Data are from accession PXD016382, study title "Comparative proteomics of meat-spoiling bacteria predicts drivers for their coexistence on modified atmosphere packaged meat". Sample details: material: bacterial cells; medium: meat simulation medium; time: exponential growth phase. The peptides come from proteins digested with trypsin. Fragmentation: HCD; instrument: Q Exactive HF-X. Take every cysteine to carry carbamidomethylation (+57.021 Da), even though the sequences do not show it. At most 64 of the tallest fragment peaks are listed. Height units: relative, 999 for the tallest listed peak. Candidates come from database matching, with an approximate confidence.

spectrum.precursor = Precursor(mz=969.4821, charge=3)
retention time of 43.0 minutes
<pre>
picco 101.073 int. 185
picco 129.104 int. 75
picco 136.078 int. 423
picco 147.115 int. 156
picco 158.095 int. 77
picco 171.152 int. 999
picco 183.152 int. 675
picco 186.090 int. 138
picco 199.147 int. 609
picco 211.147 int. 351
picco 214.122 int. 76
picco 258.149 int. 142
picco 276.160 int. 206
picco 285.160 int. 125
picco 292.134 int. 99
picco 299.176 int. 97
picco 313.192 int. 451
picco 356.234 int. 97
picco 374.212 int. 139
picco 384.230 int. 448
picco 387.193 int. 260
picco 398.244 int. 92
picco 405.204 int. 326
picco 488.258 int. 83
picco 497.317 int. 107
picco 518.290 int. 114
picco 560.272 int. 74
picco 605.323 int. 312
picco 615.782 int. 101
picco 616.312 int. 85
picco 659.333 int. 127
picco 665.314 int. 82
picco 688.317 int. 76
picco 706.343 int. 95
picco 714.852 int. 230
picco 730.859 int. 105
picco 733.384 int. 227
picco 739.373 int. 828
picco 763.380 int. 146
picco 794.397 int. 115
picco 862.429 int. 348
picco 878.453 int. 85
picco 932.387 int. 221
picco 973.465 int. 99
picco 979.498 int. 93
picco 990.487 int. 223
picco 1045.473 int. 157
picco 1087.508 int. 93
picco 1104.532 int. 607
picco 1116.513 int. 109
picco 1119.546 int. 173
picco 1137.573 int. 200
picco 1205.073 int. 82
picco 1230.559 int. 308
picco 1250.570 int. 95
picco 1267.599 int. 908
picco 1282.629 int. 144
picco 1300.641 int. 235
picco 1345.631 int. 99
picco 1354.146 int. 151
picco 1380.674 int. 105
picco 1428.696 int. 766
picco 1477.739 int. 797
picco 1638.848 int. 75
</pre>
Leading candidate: VVNAIDEHTGTYQPIYNQEQSIEEK at M+1
Conf.: fairly high, 90%
PTMs: none | Calculated mass: 2904.3777 Da | Matched intensity: 90% | Precursor neutral mass: 2905.424 Da (M+1 peak) | Stretches of unproven order: D6-H8, G10-T11
Fragment annotation: 147.115 [y(1)] | 276.160 [y(2)] | 405.204 [y(3)] | 518.290 [y(4)] | 605.323 [y(5)] | 733.384 [y(6)] | 862.429 [y(7)] | 990.487 [y(8)] | 1104.532 [y(9)] | 1267.599 [y(10)] | 1380.674 [y(11)] | 1477.739 [y(12)] | 739.373 [y(12)++] | 1205.073 [y(20)++] | 1354.146 [y(23)++] | 199.147 [b(2)] | 313.192 [b(3)] | 384.230 [b(4)] | 497.317 [b(5)] | 878.453 [b(8)] | 979.498 [b(9)] | 1137.573 [b(11)] | 1300.641 [b(12)] | 1428.696 [b(13)] | 714.852 [b(13)++] | 763.380 [b(14)++] | 1638.848 [b(15)] | 129.104 [y(1)-H2O] | 258.149 [y(2)-H2O] | 387.193 [y(3)-H2O] | 973.465 [y(8)-NH3] | 1087.508 [y(9)-NH3] | 1250.570 [y(10)-NH3] | 730.859 [y(12)-NH3++] | 794.397 [y(13)-H2O++] | 1345.631 [y(23)-NH3++] | 1282.629 [b(12)-H2O] | 706.343 [b(13)-NH3++] | 171.152 [a(2)] | 356.234 [a(4)] | 158.095 [NA-CO internal] | 183.152 [PI-CO internal] | 186.090 [NA internal] | 211.147 [PI internal] | 214.122 [VN internal] | 285.160 [VNA internal] | 292.134 [YQ internal] | 299.176 [NAI internal] | 374.212 [PIY internal] | 398.244 [VNAI internal] | 488.258 [PIYN internal] | 101.073 [Q immonium] | 136.078 [Y immonium]